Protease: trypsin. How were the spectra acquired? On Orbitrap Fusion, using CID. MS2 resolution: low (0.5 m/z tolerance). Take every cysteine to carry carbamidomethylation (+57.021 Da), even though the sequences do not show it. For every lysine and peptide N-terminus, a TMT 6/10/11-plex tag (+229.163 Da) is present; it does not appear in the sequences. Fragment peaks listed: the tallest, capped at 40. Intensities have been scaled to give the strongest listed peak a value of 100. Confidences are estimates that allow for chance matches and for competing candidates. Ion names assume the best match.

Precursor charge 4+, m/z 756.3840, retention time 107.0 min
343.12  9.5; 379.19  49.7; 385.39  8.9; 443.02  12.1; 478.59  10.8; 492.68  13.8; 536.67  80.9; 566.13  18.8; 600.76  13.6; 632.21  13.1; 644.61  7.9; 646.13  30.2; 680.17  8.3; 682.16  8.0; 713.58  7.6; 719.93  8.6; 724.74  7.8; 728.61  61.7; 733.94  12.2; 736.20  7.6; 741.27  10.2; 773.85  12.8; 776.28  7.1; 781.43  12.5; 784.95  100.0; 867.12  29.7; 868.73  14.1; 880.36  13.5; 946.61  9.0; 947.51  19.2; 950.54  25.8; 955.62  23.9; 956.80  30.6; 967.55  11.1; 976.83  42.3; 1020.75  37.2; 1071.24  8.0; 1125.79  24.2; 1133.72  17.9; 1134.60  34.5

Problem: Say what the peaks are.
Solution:
y3	385.39
y9 2+	536.67
y11 2+	644.61
y12 2+	680.17
y13 2+	728.61
y15 2+	867.12
y17 2+	1020.75
b5 2+	379.19
b6 2+	443.02
b8 2+	566.13
b9 2+	646.13
b13 2+	868.73
b15 2+	976.83
b21 3+	880.36
y7-NH3	781.43
y14-H2O 2+	776.28
a7	955.62
b7 2+ or y8 2+	492.68
y8-NH3 or b15-H2O 2+	967.55

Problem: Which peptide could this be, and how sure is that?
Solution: ARPSDQVFCYNPATDSWSAVRPLR
Est. probability: 0.99
Runners-up: none found

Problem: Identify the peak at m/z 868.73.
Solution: m/z 868.73, ion b13 2+, the first 13 residues (ARPSDQVFCYNPA), charge 2+.

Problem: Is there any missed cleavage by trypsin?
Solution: No.